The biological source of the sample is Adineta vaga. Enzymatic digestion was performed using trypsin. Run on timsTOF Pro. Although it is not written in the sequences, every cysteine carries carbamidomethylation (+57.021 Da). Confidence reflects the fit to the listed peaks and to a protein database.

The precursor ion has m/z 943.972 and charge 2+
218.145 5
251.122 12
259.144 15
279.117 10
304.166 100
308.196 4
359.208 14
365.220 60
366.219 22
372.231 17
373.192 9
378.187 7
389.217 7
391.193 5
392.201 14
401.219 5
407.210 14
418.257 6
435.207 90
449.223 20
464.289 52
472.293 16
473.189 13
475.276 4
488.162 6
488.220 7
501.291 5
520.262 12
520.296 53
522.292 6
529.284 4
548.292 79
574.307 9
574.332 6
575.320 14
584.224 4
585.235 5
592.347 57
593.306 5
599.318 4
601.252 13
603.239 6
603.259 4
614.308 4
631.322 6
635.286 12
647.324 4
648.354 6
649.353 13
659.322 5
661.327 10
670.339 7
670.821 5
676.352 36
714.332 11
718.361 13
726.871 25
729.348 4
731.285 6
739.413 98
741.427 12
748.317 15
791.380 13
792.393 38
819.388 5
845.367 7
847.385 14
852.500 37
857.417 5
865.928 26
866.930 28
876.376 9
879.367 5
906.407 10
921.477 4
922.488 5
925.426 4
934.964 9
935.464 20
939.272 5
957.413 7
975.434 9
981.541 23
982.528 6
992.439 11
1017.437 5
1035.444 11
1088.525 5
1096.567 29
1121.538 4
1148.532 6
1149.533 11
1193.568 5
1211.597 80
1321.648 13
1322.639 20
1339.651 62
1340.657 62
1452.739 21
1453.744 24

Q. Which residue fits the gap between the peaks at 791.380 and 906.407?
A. Difference 115.027, in line with aspartate (D) (residue mass 115.027).

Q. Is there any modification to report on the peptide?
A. No, none.

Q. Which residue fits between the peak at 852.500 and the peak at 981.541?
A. The gap is 129.041, which matches glutamate (E), residue mass 129.043.

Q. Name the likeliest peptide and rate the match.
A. GVFMLQDDEIFQVFAK 0.99

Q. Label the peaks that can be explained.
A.
251.122,int. FM-CO
279.117,int. FM
304.166,b3
365.220,y3
373.192,int. MLQ
378.187,int. VFM
389.217,int. IFQ
392.201,int. FML
407.210,a4
435.207,b4
464.289,y4
473.189,int. DDEI
488.162,int. QDDE
488.220,int. MLQD
520.262,int. FMLQ
520.296,a5
548.292,b5
575.320,y5-NH3
592.347,y5
648.354,a6
659.322,b6-NH3
661.327,y11-H2O^2+
670.339,y11^2+
676.352,b6
718.361,y12-NH3^2+
726.871,y12^2+
739.413,y6
791.380,b7
792.393,y13^2+
852.500,y7
857.417,y14-NH3^2+
865.928,y14^2+
906.407,b8
934.964,prec-H2O^2+
935.464,prec-NH3^2+
981.541,y8
1017.437,b9-H2O
1035.444,b9
1096.567,y9
1148.532,b10
1211.597,y10
1321.648,y11-H2O
1322.639,y11-NH3
1339.651,y11
1340.657,y11 M+1
1452.739,y12
1453.744,y12 M+1

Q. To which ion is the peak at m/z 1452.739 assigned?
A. m/z: 1452.739 | Ion: y12 | Description: the last 12 residues (LQDDEIFQVFAK), charge 1+

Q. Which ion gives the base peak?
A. m/z 304.166 is due to b3, that is, the first 3 residues (GVF), charge 1+.

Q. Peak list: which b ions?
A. b3, b4, b5, b6, b7, b8, b9 and b10.

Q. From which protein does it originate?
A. dihydropyrimidinase (EDS130_LOCUS8408, A0A814XUX6, Adineta ricciae), residues 248 to 263 (not unique: other genes encoding it, 6).